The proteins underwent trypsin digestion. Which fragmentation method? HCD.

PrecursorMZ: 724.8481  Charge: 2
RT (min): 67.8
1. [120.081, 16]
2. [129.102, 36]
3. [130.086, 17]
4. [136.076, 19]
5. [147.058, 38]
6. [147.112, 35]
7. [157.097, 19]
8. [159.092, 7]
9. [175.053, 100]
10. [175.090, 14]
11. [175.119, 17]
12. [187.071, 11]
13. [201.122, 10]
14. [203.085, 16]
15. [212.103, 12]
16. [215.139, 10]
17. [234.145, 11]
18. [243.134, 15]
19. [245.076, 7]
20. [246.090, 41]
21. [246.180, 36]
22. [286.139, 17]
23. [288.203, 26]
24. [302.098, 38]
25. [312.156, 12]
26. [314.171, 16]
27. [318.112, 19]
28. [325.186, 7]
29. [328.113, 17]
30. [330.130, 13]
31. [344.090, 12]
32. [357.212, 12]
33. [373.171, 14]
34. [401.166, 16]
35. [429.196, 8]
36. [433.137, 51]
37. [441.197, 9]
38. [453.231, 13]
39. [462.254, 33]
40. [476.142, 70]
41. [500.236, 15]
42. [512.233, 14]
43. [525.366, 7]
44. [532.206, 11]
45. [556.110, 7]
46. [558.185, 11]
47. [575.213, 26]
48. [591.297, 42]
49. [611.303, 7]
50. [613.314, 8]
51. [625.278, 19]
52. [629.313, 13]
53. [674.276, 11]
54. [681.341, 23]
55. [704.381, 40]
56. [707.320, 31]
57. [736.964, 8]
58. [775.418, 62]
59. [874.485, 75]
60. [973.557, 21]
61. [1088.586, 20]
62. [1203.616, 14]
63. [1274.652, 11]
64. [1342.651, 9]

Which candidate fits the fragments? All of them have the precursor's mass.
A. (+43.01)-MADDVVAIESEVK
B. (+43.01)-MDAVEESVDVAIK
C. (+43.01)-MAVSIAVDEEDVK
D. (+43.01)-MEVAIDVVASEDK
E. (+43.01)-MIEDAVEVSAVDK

Best fit: A
Tally of matched b and y ions: 16 for A, 4 for B, 6 for C, 3 for D and 4 for E.

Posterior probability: 99%
Interpreted peaks:
129.10: y1-H2O
130.09: y1-NH3
147.06: a1
147.11: y1
175.05: b1
187.07: AD internal
215.14: IE-CO internal
243.13: IE internal
246.09: b2
246.18: y2
302.10: ADD internal
314.17: DVV internal
330.13: DDV internal
357.21: y3-H2O
401.17: ADDV internal
429.20: DDVV internal
462.25: y4
476.14: b4
575.21: b5
591.30: y5
629.31: y12-NH3++
674.28: b6
704.38: y6
775.42: y7
874.49: y8
973.56: y9
1088.59: y10
1203.62: y11
1274.65: y12